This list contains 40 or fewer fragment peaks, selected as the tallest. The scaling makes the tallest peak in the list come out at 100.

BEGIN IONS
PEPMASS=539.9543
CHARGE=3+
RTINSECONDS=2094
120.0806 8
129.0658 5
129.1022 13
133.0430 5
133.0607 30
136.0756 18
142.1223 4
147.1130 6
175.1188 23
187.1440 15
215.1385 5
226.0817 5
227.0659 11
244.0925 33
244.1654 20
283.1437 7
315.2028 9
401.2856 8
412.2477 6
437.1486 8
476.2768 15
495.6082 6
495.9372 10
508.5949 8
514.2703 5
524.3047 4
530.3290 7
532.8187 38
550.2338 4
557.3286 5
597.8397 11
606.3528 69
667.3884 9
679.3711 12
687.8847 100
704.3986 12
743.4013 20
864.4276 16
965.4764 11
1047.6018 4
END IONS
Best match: DQYFLQRHELLR
Certainty: 0.99
Elemental formula: C73H112N22O20 | Calculated mass: 1616.8423 Da | Error: -0.8 ppm | Share of listed intensity explained: 66% | Species: Homo sapiens
What each peak is:
- 687.88: y10^2
- 606.35: y9^2
- 532.82: y8^2
- 244.09: b2
- 175.12: y1
- 743.40: y11-17^2
- 136.08: Imm-Y
- 476.28: y7^2
- 679.37: y10-17^2
- 227.07: b2-17
- 597.84: y9-17^2
- 667.39: y5
- 120.08: Imm-F
- 401.29: y3
- 530.33: y4
- 412.25: y6^2
- 226.08: b2-18
- 524.30: y8-17^2
- 1047.60: y8-17

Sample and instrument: The sample is from Homo sapiens. The sample: clinical group: histologically normal; time: adult; material: natural killer cells; extract: basic reversed-phase peptide fractionation; method: basic reversed-phase fractionation, LTQ Orbitrap Elite; fraction: 03. The peptides result from digestion with trypsin. Peptide fragmentation: HCD.